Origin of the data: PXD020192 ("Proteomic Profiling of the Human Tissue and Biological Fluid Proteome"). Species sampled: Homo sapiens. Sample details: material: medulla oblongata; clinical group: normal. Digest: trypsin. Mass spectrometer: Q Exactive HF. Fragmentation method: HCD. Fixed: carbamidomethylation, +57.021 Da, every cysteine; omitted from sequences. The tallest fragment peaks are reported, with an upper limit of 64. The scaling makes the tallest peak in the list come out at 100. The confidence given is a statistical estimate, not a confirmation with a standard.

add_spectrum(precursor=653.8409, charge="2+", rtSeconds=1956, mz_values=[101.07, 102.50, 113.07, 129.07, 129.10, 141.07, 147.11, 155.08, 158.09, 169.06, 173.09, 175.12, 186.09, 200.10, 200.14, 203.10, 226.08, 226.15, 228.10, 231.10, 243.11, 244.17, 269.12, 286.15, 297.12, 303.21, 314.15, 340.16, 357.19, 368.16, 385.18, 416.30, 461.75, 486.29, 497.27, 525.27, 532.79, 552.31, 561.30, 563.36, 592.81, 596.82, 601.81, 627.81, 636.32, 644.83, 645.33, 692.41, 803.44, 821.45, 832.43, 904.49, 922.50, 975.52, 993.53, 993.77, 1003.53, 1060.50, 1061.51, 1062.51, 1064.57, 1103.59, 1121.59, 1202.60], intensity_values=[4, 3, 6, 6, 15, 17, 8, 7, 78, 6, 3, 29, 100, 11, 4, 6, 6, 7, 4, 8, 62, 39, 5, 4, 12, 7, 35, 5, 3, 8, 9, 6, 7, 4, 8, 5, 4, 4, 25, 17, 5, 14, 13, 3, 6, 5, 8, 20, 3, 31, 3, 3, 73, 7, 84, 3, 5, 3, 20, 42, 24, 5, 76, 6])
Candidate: NAGAATEEFIKR (almost certain, 99%)
PTMs: none
Chemical formula: C56H91N17O19
Monoisotopic mass: 1305.6677 Da
Mass error: -0.4 ppm
Protein match: Fructose-bisphosphate aldolase C (ALDOC, P09972)
Organism: Homo sapiens
Observed mass: 1305.667 Da
Specificity: one end was not made by the enzyme
Residues the ladder does not order: none
Peak assignments: 101.07 [AG-CO internal], 129.07 [AG internal], 155.08 [AT-H2O internal], 158.09 [a2], 169.06 [b2-NH3], 173.09 [AT internal], 175.12 [y1], 186.09 [b2], 200.10 [AGA internal], 203.10 [TE-CO internal], 226.08 [b3-NH3], 231.10 [TE internal], 243.11 [b3], 286.15 [a4], 297.12 [b4-NH3], 303.21 [y2], 314.15 [b4], 357.19 [a5], 368.16 [b5-NH3], 385.18 [b5], 416.30 [y3], 461.75 [y7²⁺], 497.27 [y8²⁺], 532.79 [y9²⁺], 561.30 [y10²⁺], 563.36 [y4], 596.82 [y11²⁺], 644.83 [parent-H2O²⁺], 645.33 [parent-NH3²⁺], 692.41 [y5], 803.44 [y6-H2O], 821.45 [y6], 904.49 [y7-H2O], 922.50 [y7], 975.52 [y8-H2O], 993.53 [y8], 1064.57 [y9], 1103.59 [y10-H2O], 1121.59 [y10]